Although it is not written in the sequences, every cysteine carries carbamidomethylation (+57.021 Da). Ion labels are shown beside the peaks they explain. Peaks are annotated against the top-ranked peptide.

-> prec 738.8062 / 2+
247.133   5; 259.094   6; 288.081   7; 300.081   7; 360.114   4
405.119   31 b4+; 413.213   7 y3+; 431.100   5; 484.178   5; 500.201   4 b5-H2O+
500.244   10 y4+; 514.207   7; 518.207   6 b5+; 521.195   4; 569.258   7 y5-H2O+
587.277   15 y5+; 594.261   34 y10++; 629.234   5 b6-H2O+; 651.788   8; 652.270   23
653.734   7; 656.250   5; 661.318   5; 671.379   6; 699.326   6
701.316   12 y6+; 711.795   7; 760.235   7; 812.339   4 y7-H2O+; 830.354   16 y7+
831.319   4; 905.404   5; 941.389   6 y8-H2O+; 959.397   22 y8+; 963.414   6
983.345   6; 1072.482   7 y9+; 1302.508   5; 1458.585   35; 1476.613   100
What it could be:
1) SSDDLEENSSEHK 0.99
Mods: none; Molecular formula: C57H89N17O29; Error: -2.3 ppm; Share of listed intensity explained: 40%; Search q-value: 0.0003; From protein: Calmin (Clmn, Q8C5W0); Species: Mus musculus; Order not shown by the fragments: S1-D3, E11-K13

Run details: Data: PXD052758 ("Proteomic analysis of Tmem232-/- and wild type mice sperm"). Sample species: Mus musculus. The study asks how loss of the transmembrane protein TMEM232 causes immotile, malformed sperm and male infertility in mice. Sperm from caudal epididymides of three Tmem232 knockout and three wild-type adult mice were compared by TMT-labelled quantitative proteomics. Digestion enzyme: trypsin. Spectra were acquired on timsTOF Pro. The software merged each recognised isotope cluster into one peak at charge 1.